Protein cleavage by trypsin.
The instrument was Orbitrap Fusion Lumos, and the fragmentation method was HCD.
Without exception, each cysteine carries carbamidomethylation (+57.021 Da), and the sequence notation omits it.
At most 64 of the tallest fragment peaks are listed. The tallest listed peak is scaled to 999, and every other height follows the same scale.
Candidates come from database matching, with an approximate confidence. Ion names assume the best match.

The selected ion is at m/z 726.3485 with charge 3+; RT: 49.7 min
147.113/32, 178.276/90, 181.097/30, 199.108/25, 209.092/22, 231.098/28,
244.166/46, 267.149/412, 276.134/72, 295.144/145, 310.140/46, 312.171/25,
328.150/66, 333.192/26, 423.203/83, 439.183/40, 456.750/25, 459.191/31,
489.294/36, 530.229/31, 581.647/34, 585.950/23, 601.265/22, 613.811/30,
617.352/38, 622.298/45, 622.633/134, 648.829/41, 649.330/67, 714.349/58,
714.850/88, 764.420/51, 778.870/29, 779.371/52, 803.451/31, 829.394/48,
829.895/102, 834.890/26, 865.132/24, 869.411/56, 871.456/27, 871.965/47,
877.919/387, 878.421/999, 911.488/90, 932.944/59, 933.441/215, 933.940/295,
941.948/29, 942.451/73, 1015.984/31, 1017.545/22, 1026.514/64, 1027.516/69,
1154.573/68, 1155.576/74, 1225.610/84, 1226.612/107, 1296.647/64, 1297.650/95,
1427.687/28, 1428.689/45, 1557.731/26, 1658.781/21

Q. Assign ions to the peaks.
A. 147.113: y1+ +K | 333.192: y2+ +W | 489.294: y3+ +R | 617.352: y4+ +Q | 764.420: y5+ +F | 911.488: y6+ +F | 1026.514: y7+ +D | 1154.573: y8+ +Q | 1225.610: y9+ +A | 1296.647: y10+ +A | 648.829: y10++ | 1427.687: y11+ +M | 714.349: y11++ | 778.870: y12++ +E | 829.394: y13++ +T | 877.919: y14++ +P | 941.948: y15++ +Q | 295.144: b2+ +FF | 423.203: b3+ +Q | 869.411: y14-NH3++ | 932.944: y15-H2O++ | 933.441: y15-NH3++ | 267.149: a2+ | 181.097: internal-PT-H2O | 199.108: internal-PT | 231.098: internal-TE | 276.134: internal-FQ | 310.140: internal-PTE-H2O | 328.150: internal-PTE | 459.191: internal-PTEM | 530.229: internal-PTEMA | 601.265: internal-PTEMAA | 714.850: y11++ isotope | 779.371: y12++ isotope | 933.940: y15-NH3++ isotope | 1027.516: y7+ isotope | 1155.576: y8+ isotope | 1226.612: y9+ isotope | 1297.650: y10+ isotope | 1428.689: y11+ isotope

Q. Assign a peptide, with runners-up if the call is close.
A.
* FFQPTEMAAQDFFQRWK 0.99

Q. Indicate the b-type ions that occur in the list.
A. b2 and b3.

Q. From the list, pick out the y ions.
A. y1, y2, y3, y4, y5, y6, y7, y8, y9, y10, y11, y12, y13, y14 and y15.